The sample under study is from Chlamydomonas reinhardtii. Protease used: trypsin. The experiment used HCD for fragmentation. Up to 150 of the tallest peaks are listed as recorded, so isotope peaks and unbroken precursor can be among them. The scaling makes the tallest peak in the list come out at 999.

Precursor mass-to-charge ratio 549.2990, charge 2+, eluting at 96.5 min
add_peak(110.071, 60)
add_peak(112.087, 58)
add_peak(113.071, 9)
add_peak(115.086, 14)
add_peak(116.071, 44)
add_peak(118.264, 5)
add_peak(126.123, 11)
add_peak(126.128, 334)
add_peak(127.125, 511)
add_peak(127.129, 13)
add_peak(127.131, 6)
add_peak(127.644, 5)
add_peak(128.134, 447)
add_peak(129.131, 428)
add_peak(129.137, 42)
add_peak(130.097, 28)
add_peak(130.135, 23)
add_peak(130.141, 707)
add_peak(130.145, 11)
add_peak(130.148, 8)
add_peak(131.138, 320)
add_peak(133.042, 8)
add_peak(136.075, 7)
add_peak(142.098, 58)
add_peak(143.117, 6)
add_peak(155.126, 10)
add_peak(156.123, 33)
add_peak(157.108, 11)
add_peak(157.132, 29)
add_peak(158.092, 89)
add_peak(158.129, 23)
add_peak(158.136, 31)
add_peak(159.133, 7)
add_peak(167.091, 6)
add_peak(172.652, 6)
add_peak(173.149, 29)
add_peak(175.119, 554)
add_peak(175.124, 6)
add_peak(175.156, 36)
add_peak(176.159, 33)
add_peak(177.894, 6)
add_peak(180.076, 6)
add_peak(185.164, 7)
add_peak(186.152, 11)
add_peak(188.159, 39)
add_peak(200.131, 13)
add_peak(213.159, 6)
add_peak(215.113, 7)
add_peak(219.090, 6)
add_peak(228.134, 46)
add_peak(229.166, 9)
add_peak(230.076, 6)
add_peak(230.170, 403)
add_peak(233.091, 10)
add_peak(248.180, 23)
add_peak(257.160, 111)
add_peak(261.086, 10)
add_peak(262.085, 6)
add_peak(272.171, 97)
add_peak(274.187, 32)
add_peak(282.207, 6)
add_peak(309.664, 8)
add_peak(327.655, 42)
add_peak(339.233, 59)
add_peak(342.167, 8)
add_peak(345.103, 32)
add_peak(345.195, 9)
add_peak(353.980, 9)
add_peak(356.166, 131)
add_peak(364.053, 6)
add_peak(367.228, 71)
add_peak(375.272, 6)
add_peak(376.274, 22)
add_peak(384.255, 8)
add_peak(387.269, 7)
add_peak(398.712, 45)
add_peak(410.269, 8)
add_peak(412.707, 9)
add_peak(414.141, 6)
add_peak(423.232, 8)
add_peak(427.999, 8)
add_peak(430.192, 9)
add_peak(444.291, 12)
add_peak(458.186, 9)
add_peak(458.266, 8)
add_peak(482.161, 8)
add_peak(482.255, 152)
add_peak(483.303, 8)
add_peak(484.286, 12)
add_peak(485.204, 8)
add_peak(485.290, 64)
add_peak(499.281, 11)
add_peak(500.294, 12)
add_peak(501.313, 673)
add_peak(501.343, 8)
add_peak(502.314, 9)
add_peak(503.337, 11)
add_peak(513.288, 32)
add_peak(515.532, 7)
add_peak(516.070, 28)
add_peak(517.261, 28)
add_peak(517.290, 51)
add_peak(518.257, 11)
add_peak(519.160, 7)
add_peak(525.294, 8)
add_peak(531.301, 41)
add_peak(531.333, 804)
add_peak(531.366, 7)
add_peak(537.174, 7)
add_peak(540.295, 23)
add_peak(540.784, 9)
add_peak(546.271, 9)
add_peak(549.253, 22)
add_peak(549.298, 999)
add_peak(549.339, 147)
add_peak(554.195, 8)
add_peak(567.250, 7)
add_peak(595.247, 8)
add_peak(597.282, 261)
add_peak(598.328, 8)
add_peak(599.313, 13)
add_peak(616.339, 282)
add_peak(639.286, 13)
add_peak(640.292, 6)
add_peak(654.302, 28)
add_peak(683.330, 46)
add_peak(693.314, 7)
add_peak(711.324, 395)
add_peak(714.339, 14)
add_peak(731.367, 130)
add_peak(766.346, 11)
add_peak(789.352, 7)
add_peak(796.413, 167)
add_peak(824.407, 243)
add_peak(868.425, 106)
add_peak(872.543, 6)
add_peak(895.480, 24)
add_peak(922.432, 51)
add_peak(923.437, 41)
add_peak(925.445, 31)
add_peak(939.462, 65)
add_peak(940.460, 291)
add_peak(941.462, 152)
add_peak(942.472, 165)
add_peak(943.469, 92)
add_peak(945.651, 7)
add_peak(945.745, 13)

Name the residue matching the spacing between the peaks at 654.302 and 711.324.
The observed gap, 57.022, agrees with the residue mass of glycine (G), 57.021.

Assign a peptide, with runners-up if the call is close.
1. (tmt)-HDDGGIVR | 0.99

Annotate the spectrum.
* 110.071 = imm. H
* 112.087 = imm. R-NH3
* 126.123 = reporter
* 126.128 = reporter
* 127.125 = reporter
* 127.129 = reporter
* 127.131 = reporter
* 128.134 = reporter
* 129.131 = reporter
* 129.137 = reporter
* 130.135 = reporter
* 130.141 = reporter
* 130.145 = reporter
* 130.148 = reporter
* 131.138 = reporter
* 157.108 = y1-H2O
* 158.092 = y1-NH3
* 175.119 = y1
* 185.164 = int(IV-CO)
* 213.159 = int(IV)
* 228.134 = int(GGI)
* 230.076 = int(DGG)
* 230.170 = intact tag
* 257.160 = y2-NH3
* 274.187 = y2
* 327.655 = b4++
* 339.233 = a1
* 345.103 = int(DDGG)
* 356.166 = b5++
* 367.228 = b1
* 387.269 = y3
* 412.707 = b6++
* 444.291 = y4
* 482.255 = b2
* 484.286 = y5-NH3
* 501.313 = y5
* 502.314 = y5 iso1
* 540.295 = p-H2O++
* 540.784 = p-NH3++
* 549.298 = p++
* 597.282 = b3
* 598.328 = y6-H2O
* 599.313 = y6-NH3
* 616.339 = y6
* 654.302 = b4
* 683.330 = a5
* 693.314 = b5-H2O
* 711.324 = b5
* 714.339 = y7-NH3
* 731.367 = y7
* 796.413 = a6
* 824.407 = b6

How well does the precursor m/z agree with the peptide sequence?
The calculated m/z equals 549.2987; accordingly, the error equals +0.6 ppm.